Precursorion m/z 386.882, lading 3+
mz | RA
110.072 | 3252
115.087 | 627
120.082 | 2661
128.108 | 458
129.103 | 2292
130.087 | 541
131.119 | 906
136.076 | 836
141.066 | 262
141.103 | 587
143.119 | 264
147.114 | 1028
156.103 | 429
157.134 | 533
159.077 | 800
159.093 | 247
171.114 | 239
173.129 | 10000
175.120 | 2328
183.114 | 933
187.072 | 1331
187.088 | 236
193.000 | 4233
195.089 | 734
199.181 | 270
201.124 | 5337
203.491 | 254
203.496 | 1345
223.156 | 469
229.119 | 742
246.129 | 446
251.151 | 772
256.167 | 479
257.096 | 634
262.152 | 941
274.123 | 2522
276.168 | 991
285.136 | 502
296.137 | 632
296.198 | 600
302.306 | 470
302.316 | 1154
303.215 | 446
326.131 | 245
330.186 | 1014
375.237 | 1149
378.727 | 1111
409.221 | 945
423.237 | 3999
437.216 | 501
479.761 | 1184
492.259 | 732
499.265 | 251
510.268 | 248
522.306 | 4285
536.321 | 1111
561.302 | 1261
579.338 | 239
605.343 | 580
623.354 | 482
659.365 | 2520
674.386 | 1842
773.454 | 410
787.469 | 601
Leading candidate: SLGELHFLSR
Assignment confidence: 0.99
Molecular formula: C52H83N15O15
Bonds covered: 6 of 9
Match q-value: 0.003
Protein match: Methionine--tRNA ligase, mitochondrial (MARS2, A6H7E1)
Protein positions: 547-556
Measured neutral mass: 1157.624 Da
Residues whose order the peaks leave open: S1-L2, G3-L5
Peak assignments: 110.072 imm. H | 120.082 imm. F | 143.119 int LG-28 | 159.077 int GE-28 | 171.114 int LG | 173.129 a2 | 175.120 y1 | 183.114 b2-18 | 187.072 int GE | 201.124 b2 | 223.156 int LH-28 | 251.151 int LH | 262.152 y2 | 285.136 int HF | 330.186 y5^2+ | 375.237 y3 | 437.216 int GELH | 479.761 y8^2+ | 522.306 y4 | 659.365 y5

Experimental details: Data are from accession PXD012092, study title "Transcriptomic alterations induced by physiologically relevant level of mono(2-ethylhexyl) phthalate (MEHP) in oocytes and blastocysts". Sample organism: Bos taurus. Recorded for this sample: material: in vitro matured oocytes (pool of 200). Proteins were digested with trypsin. Tandem mass spectra were obtained on Q Exactive.